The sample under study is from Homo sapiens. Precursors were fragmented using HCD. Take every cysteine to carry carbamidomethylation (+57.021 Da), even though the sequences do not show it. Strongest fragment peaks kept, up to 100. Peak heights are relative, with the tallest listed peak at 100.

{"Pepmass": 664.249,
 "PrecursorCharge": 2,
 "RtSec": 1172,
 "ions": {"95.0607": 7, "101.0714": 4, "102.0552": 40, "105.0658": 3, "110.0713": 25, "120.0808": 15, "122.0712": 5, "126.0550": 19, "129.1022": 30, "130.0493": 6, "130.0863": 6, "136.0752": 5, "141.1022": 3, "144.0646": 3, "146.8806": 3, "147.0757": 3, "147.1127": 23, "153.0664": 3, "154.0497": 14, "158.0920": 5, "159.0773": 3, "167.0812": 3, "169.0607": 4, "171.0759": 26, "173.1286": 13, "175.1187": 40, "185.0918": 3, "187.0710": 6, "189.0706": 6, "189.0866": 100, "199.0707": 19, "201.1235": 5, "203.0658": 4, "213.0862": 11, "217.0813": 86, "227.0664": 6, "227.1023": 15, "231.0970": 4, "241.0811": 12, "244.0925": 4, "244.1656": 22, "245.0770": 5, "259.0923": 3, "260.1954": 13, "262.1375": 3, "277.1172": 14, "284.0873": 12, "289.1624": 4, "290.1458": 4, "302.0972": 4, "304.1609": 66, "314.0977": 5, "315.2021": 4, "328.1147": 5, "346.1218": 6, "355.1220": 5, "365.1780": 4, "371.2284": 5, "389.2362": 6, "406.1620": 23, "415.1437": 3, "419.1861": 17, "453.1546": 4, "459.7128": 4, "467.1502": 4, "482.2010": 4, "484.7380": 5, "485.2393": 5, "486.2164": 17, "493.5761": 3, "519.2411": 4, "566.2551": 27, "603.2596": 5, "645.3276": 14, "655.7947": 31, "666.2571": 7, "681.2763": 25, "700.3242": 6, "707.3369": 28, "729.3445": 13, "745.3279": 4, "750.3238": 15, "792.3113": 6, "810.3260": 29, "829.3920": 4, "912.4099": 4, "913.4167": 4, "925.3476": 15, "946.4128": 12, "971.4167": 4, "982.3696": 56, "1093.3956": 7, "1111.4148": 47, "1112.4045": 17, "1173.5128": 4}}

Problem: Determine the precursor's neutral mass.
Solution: 1326.483 Da, obtained as 2 × (m/z − 1.00728).

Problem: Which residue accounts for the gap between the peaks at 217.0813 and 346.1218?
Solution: Taking the difference yields 129.0405, in agreement with glutamate (E), residue mass 129.0426.

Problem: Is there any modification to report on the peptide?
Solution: No.

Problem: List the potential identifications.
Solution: SEEGDEDFDER, high, 99%

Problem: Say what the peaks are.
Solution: 102.0552 [imm. E] | 120.0808 [imm. F] | 158.0920 [y1-NH3] | 159.0773 [int. EG-CO] | 169.0607 [int. EG-H2O] | 175.1187 [y1] | 187.0710 [int. EG] | 189.0866 [a2] | 199.0707 [b2-H2O] | 217.0813 [b2] | 227.0664 [int. DE-H2O] | 231.0970 [int. EE-CO] | 241.0811 [int. EE-H2O] | 245.0770 [int. DE] | 259.0923 [int. EE] | 284.0873 [int. EGD-H2O] | 302.0972 [int. EGD] | 304.1609 [y2] | 328.1147 [b3-H2O] | 346.1218 [b3] | 419.1861 [y3] | 566.2551 [y4] | 681.2763 [y5] | 792.3113 [y6-H2O] | 810.3260 [y6] | 925.3476 [y7] | 982.3696 [y8] | 1093.3956 [y9-H2O] | 1111.4148 [y9]

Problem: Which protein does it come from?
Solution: Chromodomain-helicase-DNA-binding protein 4 (CHD4, Q14839), residues 1370 to 1380.